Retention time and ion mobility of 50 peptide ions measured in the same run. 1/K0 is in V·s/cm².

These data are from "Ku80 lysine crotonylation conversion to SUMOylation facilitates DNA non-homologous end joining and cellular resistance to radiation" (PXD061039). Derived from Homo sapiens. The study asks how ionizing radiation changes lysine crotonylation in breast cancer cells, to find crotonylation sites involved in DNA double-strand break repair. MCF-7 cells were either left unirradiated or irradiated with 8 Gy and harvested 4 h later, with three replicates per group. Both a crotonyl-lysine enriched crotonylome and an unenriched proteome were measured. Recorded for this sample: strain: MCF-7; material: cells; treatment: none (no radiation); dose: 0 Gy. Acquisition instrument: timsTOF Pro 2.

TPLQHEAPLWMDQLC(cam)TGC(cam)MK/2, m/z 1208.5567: 54.0 min, 1/K0 1.300
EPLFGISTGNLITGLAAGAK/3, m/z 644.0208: 79.1 min, 1/K0 0.923
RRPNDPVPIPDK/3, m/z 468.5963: 9.0 min, 1/K0 0.772
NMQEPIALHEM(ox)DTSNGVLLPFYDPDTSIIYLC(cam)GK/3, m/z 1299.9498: 80.8 min, 1/K0 1.149
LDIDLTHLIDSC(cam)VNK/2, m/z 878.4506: 67.6 min, 1/K0 1.154
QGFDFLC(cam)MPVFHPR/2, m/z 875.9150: 72.8 min, 1/K0 1.134
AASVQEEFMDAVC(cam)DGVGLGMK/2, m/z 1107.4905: 78.5 min, 1/K0 1.268
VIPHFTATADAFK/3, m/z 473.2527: 34.4 min, 1/K0 0.826
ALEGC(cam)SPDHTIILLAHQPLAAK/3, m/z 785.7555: 47.2 min, 1/K0 1.043
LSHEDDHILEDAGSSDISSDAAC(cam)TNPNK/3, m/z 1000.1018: 27.5 min, 1/K0 1.047
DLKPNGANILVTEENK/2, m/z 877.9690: 29.7 min, 1/K0 1.102
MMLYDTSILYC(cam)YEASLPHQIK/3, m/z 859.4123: 75.9 min, 1/K0 1.079
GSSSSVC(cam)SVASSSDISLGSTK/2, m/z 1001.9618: 29.7 min, 1/K0 1.196
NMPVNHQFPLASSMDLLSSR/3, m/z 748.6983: 60.7 min, 1/K0 0.908
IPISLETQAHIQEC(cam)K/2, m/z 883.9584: 28.8 min, 1/K0 1.171
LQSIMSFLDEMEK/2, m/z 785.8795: 79.8 min, 1/K0 1.046
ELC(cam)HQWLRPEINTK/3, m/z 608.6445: 25.0 min, 1/K0 0.873
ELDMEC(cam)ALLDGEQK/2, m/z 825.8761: 49.6 min, 1/K0 1.073
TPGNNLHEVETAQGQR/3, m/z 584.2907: 7.7 min, 1/K0 0.826
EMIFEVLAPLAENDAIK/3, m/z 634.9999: 82.6 min, 1/K0 0.941
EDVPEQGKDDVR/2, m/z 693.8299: 6.1 min, 1/K0 0.982
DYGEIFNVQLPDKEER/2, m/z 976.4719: 53.3 min, 1/K0 1.149
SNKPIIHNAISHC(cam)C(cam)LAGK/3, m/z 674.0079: 8.1 min, 1/K0 0.910
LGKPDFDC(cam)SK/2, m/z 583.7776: 8.2 min, 1/K0 0.900
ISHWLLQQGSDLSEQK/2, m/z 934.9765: 33.4 min, 1/K0 1.163
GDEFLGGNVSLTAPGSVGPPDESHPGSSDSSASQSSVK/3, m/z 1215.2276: 48.7 min, 1/K0 1.104
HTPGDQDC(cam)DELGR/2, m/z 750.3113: 6.4 min, 1/K0 0.968
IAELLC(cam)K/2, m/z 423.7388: 18.5 min, 1/K0 0.769
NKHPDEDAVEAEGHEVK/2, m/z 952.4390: 5.9 min, 1/K0 1.114
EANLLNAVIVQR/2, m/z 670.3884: 51.2 min, 1/K0 0.981
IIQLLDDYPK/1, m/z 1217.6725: 48.1 min, 1/K0 0.798
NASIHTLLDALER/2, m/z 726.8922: 54.9 min, 1/K0 1.042
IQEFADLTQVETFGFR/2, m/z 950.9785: 75.4 min, 1/K0 1.161
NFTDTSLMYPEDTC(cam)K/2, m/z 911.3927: 41.4 min, 1/K0 1.116
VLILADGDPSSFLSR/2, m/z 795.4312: 65.4 min, 1/K0 1.057
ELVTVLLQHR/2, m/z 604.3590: 37.2 min, 1/K0 0.967
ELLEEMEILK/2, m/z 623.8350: 60.6 min, 1/K0 0.975
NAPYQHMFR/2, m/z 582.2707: 12.6 min, 1/K0 0.931
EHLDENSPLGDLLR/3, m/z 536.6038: 49.2 min, 1/K0 0.805
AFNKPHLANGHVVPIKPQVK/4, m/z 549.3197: 15.7 min, 1/K0 0.907
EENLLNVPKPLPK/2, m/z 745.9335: 34.8 min, 1/K0 1.038
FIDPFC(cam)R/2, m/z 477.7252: 41.4 min, 1/K0 0.817
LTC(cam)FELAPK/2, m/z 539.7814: 30.5 min, 1/K0 0.868
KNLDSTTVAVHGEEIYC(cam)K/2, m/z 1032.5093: 18.7 min, 1/K0 1.217
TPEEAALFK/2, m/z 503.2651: 23.5 min, 1/K0 0.852
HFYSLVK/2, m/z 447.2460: 13.7 min, 1/K0 0.866
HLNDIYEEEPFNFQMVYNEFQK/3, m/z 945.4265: 77.6 min, 1/K0 0.995
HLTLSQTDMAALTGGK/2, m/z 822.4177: 35.8 min, 1/K0 1.099
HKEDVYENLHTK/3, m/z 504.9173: 4.5 min, 1/K0 0.828
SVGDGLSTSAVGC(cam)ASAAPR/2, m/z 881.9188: 25.7 min, 1/K0 1.096